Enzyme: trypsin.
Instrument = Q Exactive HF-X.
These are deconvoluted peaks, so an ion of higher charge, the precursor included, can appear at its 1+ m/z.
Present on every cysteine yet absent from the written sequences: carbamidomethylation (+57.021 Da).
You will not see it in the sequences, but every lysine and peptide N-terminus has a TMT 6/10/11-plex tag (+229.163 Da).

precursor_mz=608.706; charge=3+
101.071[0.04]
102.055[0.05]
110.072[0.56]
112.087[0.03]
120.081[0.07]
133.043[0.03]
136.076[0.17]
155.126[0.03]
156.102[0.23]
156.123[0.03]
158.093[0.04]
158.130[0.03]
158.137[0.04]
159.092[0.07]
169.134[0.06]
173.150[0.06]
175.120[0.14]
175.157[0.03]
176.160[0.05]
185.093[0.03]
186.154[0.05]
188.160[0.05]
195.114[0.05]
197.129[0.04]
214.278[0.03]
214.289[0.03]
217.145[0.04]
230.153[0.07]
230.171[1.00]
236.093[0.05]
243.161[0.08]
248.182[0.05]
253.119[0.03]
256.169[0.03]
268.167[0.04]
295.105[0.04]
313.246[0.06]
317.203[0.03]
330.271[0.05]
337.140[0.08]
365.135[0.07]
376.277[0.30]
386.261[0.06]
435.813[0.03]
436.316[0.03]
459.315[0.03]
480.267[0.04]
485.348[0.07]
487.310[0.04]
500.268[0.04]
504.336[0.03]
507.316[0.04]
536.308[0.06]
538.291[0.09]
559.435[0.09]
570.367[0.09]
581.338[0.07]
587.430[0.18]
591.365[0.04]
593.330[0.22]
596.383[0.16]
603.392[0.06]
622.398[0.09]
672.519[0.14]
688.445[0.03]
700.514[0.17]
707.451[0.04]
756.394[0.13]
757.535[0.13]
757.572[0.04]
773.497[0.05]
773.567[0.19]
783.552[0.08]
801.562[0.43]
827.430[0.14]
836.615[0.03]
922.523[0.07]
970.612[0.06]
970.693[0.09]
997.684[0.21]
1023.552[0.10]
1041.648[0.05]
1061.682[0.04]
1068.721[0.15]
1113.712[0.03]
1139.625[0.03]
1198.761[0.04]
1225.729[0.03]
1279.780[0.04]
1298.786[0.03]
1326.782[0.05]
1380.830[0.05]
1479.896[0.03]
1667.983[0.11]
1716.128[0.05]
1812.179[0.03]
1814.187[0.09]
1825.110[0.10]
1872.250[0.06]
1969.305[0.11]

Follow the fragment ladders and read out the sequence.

The precursor at m/z 608.706 with charge 3+ has a neutral mass of 1823.096 Da.

y ladder as read from the C-terminus, with water plus a proton (19.018) as the base:
y1 376.277: +357.259 = K(+229.16)
y2 536.308: +160.031 = C(+57.02)
y3 593.330: +57.022 = G
y4 756.394: +163.064 = Y
y5 827.430: +71.036 = A
y7 1023.552: +196.122 = a gap that could be P + V
Subtracting the last y ion from MH+: 800.55 = an unresolved gap

Reading from the N-terminal end, the b series starts at a proton (1.007):
b1 587.430: +586.423 = K(+229.16) with the terminal +229.16
b2 700.514: +113.084 = L/I
b3 801.562: +101.048 = T
b5 997.684: +196.122 = a gap that could be P + V
b6 1068.721: +71.037 = A

Reading, N- to C-terminus: KLT<gap 196.122>AYGCK (unresolved stretches are given as masses). Read L as L or I.

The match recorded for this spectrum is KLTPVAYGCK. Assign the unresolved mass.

196.122 Da is PV, whose residues add up to 196.121.
Peptide mass: 1823.095 Da (calculated).

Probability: 0.99
Peak identities: 376.277 is y(1)+ | 536.308 is y(2)+ | 593.330 is y(3)+ | 756.394 is y(4)+ | 827.430 is y(5)+ | 1023.552 is y(7)+ | 587.430 is b(1)+ | 700.514 is b(2)+ | 801.562 is b(3)+ | 997.684 is b(5)+ | 1068.721 is b(6)+ | 783.552 is b(3)-H2O+ | 559.435 is a(1)+ | 672.519 is a(2)+ | 773.567 is a(3)+ | 268.167 is internal-PVA | 133.043 is imm. C(cam) | 136.076 is imm. Y | 230.171 is tag ion